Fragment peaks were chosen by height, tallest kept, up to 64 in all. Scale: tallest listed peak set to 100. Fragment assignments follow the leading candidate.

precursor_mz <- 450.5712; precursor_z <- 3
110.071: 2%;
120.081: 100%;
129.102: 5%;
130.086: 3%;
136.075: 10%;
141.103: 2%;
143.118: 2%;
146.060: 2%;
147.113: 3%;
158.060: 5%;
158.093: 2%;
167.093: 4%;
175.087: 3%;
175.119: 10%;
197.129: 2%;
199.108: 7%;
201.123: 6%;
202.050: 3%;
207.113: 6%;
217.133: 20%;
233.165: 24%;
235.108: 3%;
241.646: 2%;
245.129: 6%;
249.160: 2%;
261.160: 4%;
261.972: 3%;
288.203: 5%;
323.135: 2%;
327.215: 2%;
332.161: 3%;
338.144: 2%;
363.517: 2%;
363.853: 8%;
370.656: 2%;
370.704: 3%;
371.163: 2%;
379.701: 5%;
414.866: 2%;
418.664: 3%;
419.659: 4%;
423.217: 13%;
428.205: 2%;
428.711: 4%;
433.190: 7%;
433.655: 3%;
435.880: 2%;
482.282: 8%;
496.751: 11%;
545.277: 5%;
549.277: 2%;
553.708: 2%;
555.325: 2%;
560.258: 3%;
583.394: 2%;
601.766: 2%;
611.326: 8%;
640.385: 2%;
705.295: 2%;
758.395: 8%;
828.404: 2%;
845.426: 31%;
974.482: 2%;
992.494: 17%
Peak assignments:
| m/z | ion |
|---|---|
| 175.119 | y1 |
| 288.203 | y2 |
| 482.282 | y3 |
| 241.646 | y3 2+ |
| 611.326 | y4 |
| 758.395 | y5 |
| 379.701 | y5 2+ |
| 845.426 | y6 |
| 423.217 | y6 2+ |
| 992.494 | y7 |
| 496.751 | y7 2+ |
| 545.277 | y8 2+ |
| 363.853 | y8 3+ |
| 261.160 | b2 |
| 158.093 | y1-NH3 |
| 828.404 | y6-NH3 |
| 974.482 | y7-H2O |
| 233.165 | a2 |
| 207.113 | FS-CO internal |
| 217.133 | PF-CO internal |
| 235.108 | FS internal |
| 245.129 | PF internal |
| 332.161 | PFS internal |
| 110.071 | immonium H |
| 120.081 | immonium F |
Proposed peptide: FLPFSFEH[Carbamidomethyl]IR, probability 90%
Monoisotopic mass: 1348.6928 Da | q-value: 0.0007 | Precursor neutral mass: 1348.692 Da

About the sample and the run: Material from Bos taurus was analysed. Recorded for this sample: material: rod outer segment membranes. Digestion of the proteins employed trypsin. Mass spectrometer Orbitrap Exploris 480, fragmentation HCD.